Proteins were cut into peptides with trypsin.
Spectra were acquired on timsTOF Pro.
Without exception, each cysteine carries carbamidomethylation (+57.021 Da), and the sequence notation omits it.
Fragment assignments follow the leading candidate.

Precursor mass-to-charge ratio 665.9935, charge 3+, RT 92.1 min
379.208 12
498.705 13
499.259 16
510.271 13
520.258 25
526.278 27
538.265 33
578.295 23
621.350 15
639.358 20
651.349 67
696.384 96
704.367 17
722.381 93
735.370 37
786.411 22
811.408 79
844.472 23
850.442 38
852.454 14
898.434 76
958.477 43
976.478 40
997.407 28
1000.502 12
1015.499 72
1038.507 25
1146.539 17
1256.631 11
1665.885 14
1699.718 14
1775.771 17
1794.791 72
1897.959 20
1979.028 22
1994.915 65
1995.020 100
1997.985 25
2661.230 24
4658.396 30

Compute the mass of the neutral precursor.
M = (m/z − 1.00728) × 3 = 1994.959 Da.

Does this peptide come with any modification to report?
No modification to report.

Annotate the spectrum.
379.208 y3
526.278 y4
639.358 y5
696.384 y6
811.408 y7
958.477 y8
1015.499 y9
1146.539 y10
786.411 y14(2+)
538.265 b5
651.349 b6
722.381 b7
850.442 b8
1038.507 b10
520.258 b5-18
704.367 b7-18
510.271 a5

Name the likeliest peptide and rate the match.
EHASILAQMGFDGLFFGR
Probability correct: 99%

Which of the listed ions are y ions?
y3, y4, y5, y6, y7, y8, y9, y10 and y14.